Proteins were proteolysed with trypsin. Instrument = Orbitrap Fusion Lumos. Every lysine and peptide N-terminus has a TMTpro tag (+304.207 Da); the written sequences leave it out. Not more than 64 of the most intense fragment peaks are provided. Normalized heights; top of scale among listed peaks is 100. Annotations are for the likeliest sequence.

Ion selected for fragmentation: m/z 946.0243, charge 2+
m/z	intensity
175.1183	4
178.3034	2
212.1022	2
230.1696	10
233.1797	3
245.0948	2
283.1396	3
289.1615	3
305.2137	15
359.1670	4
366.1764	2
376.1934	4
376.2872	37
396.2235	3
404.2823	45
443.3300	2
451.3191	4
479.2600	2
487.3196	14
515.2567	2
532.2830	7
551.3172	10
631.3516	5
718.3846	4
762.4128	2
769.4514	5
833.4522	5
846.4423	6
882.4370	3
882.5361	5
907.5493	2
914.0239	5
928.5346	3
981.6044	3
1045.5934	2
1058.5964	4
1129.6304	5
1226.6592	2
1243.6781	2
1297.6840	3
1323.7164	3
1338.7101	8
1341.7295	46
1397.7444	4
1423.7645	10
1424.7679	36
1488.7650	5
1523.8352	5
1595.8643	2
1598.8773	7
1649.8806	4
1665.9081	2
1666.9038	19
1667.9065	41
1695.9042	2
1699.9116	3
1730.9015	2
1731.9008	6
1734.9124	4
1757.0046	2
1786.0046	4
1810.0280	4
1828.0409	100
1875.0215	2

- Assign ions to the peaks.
  y1	175.1183
y3	289.1615
y4	376.1934
y6	532.2830
y7	631.3516
y8	718.3846
y9	846.4423
y11	1058.5964
y12	1129.6304
y13	1243.6781
b1	404.2823
b2	551.3172
b4	762.4128
b5	833.4522
b7	1045.5934
y4-NH3	359.1670
y6-NH3	515.2567
y15-CH4SO	1423.7645
b2-CH4SO	487.3196
b5-CH4SO	769.4514
b6-CH4SO	882.5361
b7-CH4SO	981.6044
b15-NH3	1699.9116
a1	376.2872
precursor-CH4SO 2+	914.0239
int(PNA)	283.1396
int(PNAI)	396.2235
tag ion	305.2137

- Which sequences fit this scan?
  - VM[+15.9949]PNAIVQSVGVSGGR: 99%

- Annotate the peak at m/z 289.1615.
  That peak, m/z 289.1615, is y3: the last 3 residues (GGR), charge 1+.

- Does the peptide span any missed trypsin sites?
  None.

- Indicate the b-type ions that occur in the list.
  b1, b2, b4, b5 and b7.